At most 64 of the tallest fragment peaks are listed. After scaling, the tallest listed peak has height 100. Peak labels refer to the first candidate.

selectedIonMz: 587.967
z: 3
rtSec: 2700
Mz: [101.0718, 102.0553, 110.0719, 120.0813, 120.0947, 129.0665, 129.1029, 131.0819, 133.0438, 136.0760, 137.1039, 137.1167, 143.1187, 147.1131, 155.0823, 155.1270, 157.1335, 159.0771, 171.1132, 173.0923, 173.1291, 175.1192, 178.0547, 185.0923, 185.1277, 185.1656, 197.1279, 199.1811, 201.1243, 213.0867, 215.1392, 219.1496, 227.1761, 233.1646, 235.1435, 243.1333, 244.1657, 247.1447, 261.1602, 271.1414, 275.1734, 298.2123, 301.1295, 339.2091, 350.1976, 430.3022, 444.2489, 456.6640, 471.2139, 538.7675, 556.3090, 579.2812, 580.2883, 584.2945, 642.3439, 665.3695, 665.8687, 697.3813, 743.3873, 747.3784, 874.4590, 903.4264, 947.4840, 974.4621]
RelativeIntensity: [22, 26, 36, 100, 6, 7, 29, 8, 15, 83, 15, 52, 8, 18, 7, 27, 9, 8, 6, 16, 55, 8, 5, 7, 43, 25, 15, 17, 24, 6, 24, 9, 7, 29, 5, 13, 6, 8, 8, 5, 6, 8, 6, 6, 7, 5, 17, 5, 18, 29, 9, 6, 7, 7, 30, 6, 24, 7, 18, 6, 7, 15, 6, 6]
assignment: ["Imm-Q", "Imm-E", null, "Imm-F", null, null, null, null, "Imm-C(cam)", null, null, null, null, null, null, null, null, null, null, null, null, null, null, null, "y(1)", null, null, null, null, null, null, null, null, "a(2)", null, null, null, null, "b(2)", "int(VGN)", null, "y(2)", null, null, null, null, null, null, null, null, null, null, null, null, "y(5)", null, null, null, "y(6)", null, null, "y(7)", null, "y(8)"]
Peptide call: IFVGNVSAAC[+57.0215]TSQELR[+10.0083] [probable, 90%]
Modified residues: carbamidomethylation on C10 and a heavy SILAC label on R16
Chemical formula: C68[13C]6H122N18[15N]4O25S
Calculated monoisotopic mass: 1760.8755 Da
Cleavages seen: 7 of 15
Protein: RNA-binding protein 14 (RBM14, Q96PK6)
Location: 81-96
Measured neutral mass: 1760.879 Da
Residues whose order the peaks leave open: I1-F2, V3-A8, S12-E14

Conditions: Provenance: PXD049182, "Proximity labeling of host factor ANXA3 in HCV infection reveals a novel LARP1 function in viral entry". Experimental condition: organism: Homo sapiens; hepatitis C virus; strain: Huh7.5; material: cell lysate streptavidin pull-down; extract: biotinylated proteins, streptavidin enrichment, in-gel trypsin digest. Digestion enzyme: trypsin. MS/MS on Q Exactive, fragmentation by HCD.